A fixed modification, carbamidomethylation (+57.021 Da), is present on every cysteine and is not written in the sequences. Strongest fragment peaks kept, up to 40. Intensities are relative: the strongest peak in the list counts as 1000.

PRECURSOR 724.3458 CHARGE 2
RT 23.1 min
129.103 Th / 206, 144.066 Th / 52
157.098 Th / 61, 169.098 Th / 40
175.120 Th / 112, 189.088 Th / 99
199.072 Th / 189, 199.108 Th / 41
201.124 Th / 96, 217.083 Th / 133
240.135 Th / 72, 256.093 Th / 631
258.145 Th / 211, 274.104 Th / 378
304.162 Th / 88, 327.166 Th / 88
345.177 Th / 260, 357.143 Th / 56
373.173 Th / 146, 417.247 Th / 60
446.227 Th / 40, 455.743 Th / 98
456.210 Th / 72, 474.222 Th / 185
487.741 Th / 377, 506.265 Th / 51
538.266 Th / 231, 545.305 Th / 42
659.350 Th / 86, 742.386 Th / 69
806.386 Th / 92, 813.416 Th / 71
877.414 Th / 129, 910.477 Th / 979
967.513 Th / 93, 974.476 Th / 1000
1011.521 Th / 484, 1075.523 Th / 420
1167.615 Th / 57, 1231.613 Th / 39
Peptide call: DTGVTPAM(ox)NQIER, 0.99
Mods: oxidation on M8; Chemical formula: C58H98N18O23S; Calculated mass: 1446.6773 Da; Matched intensity: 94%; Bond coverage: 10 of 12; Organism: Gibberella zeae; Precursor neutral mass: 1446.677 Da; Residues whose order the peaks leave open: D1-T2, P6-A7
Assignments:
y1: 175.120
y2: 304.162
y3: 417.247
y4: 545.305
y5: 659.350
y6: 806.386
y8: 974.476
y8^2: 487.741
y9: 1075.523
y9^2: 538.266
y11: 1231.613
b2: 217.083
b3: 274.104
b4: 373.173
b5: 474.222
y6-64: 742.386
y8-64: 910.477
y8-64^2: 455.743
y9-64: 1011.521
y9-64^2: 506.265
y11-64: 1167.615
b2-18: 199.072
b3-18: 256.093
b5-18: 456.210
a2: 189.088
a4: 345.177
a5: 446.227
int GV-28: 129.103
int GV: 157.098
int PA: 169.098
int TP: 199.108
int VT: 201.124
int TGV-18: 240.135
int TGV: 258.145

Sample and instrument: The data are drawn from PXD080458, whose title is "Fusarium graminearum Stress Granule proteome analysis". The analysed material came from Fusarium graminearum. Sample details: extract: stress granule-enriched fraction. The enzyme used for digestion was trypsin. The instrument was Q Exactive.